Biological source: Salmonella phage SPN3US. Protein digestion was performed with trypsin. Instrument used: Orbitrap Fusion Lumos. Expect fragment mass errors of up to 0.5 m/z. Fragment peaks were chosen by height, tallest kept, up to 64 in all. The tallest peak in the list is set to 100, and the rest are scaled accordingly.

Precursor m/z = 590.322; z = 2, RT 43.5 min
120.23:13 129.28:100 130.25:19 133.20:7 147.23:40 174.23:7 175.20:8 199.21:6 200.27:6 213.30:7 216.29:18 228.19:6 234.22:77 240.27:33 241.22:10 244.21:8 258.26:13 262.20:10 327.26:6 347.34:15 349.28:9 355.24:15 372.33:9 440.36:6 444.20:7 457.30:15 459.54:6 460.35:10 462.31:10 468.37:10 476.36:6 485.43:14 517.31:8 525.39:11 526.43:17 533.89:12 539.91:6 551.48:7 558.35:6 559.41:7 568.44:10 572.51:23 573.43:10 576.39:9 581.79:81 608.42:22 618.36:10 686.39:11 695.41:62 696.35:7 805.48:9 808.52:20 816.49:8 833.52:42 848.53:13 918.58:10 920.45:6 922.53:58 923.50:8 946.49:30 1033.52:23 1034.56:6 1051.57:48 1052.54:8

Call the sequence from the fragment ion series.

A precursor at m/z 590.322 with charge 2+ means a neutral mass of 1178.629 Da.

We read the y series from the C-terminus, starting from water plus a proton (19.018):
y1 147.23: +128.21 = K/Q
y2 234.22: +86.99 = S
y3 347.34: +113.12 = L/I
y5 551.48: +204.14 = maybe F + G, or G + M(+15.99); order not shown
y6 608.42: +56.94 = G
y7 695.41: +86.99 = S
y8 808.52: +113.11 = L/I
y9 922.53: +114.01 = N
y10 1051.57: +129.04 = E
Step from the final y ion to the whole peptide (MH+): 128.07 = K/Q

b series, reading in from the N-terminus, initial value a proton (1.007):
b2 258.26: +257.25 = maybe A + W, or C(+57.02) + P, or E + K/Q, or R + T; order not shown
b3 372.33: +114.07 = N
b4 485.43: +113.10 = L/I
b5 572.51: +87.08 = S
b? 686.39: +113.88 = tentatively N, or G + G
b? 833.52: +147.13 = F
b? 946.49: +112.97 = L/I
b? 1033.52: +87.03 = S
Mass difference, last b ion to MH+ minus H2O: 128.11 = K/Q

Joining the ladders at b 686.39 and y 551.48: 57.23 = G

With a calculated mass of 1178.630 Da, KENISGGFISK is the matched peptide. Note that the steps do not separate L from I or K from Q.

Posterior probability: 0.99
Annotation: 120.23 imm. F, 129.28 y(1)-H2O, 147.23 y(1), 216.29 y(2)-H2O, 234.22 y(2), 240.27 b(2)-H2O, 258.26 b(2), 347.34 y(3), 355.24 b(3)-NH3, 372.33 b(3), 457.30 a(4), 468.37 b(4)-NH3, 476.36 y(4)-H2O, 485.43 b(4), 526.43 y(10) 2+, 551.48 y(5), 572.51 b(5), 573.43 b(5) isotope, 581.79 p-H2O 2+, 608.42 y(6), 686.39 b(7), 695.41 y(7), 696.35 y(7) isotope, 805.48 a(8), 808.52 y(8), 816.49 b(8)-NH3, 833.52 b(8), 918.58 a(9), 922.53 y(9), 923.50 y(9) isotope, 946.49 b(9), 1033.52 b(10), 1051.57 y(10), 1052.54 y(10) isotope